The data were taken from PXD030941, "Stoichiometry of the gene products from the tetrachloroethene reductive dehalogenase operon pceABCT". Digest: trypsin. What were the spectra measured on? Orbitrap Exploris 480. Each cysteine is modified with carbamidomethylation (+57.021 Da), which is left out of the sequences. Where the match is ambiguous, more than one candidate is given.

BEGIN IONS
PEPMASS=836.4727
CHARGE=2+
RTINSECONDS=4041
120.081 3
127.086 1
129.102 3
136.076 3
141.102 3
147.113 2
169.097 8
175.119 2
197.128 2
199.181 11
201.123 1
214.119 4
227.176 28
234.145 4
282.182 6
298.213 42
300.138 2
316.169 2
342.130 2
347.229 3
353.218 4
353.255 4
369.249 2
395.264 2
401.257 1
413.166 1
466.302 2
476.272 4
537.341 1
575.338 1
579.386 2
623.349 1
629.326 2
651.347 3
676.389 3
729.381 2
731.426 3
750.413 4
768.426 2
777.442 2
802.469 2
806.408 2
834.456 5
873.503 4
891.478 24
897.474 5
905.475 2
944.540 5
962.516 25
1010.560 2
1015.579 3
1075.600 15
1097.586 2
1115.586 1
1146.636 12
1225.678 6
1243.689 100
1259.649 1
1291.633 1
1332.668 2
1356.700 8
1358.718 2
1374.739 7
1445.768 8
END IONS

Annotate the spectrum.
147.113 = y1 +K | 234.145 = y2 +S | 347.229 = y3 +L | 476.272 = y4 +E | 575.338 = y5 +V | 676.389 = y6 +T | 777.442 = y7 +T | 834.456 = y8 +G | 891.478 = y9 +G | 962.516 = y10 +A | 1075.600 = y11 +L | 1146.636 = y12 +A | 1243.689 = y13 +P | 1374.739 = y14 +M | 1445.768 = y15 +A | 227.176 = b2 +IL | 298.213 = b3 +A | 129.102 = y1-H2O | 1225.678 = y13-H2O | 199.181 = a2 | 141.102 = internal-PA-CO | 169.097 = internal-PA | 201.123 = internal-TV | 282.182 = internal-PAL | 300.138 = internal-AMP | 316.169 = internal-LAM | 353.218 = internal-PALA

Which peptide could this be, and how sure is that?
1) ILAMPALAGGTTVELSK (prob. 0.99)

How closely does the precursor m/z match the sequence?
By calculation the m/z is 836.4711, which means an error of +1.9 ppm.

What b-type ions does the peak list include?
b2 and b3.